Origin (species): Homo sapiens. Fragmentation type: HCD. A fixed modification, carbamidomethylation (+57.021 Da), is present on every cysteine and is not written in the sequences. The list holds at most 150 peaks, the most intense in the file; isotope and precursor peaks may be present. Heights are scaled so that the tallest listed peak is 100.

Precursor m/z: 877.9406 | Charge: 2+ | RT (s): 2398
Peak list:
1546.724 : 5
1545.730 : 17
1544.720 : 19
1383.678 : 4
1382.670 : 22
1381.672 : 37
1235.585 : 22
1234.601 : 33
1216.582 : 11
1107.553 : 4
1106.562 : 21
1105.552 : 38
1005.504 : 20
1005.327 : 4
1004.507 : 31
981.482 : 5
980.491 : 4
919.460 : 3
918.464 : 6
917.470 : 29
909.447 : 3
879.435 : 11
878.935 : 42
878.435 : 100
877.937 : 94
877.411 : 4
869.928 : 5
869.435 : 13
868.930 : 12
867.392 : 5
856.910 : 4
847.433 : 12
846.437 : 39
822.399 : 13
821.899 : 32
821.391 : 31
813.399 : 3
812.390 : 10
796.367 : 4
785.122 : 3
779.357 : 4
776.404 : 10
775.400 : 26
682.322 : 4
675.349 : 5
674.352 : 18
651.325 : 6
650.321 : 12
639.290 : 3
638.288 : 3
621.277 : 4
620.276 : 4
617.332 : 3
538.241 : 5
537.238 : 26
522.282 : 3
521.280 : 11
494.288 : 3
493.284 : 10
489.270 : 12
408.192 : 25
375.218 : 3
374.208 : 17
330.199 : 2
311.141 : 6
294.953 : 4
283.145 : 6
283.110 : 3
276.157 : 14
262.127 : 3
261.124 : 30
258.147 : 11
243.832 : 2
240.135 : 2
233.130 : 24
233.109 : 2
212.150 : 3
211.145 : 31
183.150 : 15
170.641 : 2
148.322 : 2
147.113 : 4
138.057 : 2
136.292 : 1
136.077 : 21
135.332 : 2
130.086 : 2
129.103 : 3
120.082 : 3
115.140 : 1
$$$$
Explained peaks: 147.113: y1+; 276.157: y2+; 489.270: y4+; 617.332: y5+; 674.352: y6+; 775.400: y7+; 846.437: y8+; 917.470: y9+; 1004.507: y10+; 1105.552: y11+; 1234.601: y12+; 1381.672: y13+; 1544.720: y14+; 821.391: y15++; 211.145: b2+; 374.208: b3+; 521.280: b4+; 650.321: b5+; 909.447: b8+; 980.491: b9+; 129.103: y1-H2O+; 130.086: y1-NH3+; 258.147: y2-H2O+; 1216.582: y12-H2O+; 682.322: y13-H2O++; 812.390: y15-H2O++; 183.150: a2+; 493.284: a4+; 868.930: p-H2O++; 877.937: p++; 233.130: PY-CO internal; 261.124: PY internal; 283.145: YF-CO internal; 311.141: YF internal; 408.192: PYF internal; 537.238: PYFE internal; 638.288: PYFET internal; 120.082: imm F; 136.077: imm Y; 212.150: b2+ 13C; 262.127: PY internal 13C; 494.288: a4+ 13C; 522.282: b4+ 13C; 538.241: PYFE internal 13C; 651.325: b5+ 13C; 776.404: y7+ 13C; 821.899: y15++ 13C; 822.399: y15++ 13C2; 847.433: y8+ 13C; 869.435: p-H2O++ 13C; 878.435: p++ 13C; 878.935: p++ 13C2; 879.435: p++ 13C3; 1005.504: y10+ 13C; 1106.562: y11+ 13C; 1382.670: y13+ 13C; 1383.678: y13+ 13C2; 1545.730: y14+ 13C; 1546.724: y14+ 13C2
Best candidate: IPYFETSAATGQNVEK 0.99
Modified residues: none
Molecular formula: C78H119N19O27
Monoisotopic mass: 1753.8523 Da
Error: +8.2 ppm
Intensity explained: 90%
Backbone bonds with an ion: 14 of 15
Precursor neutral mass: 1753.867 Da
Order not fixed by the main ion series: N13-V14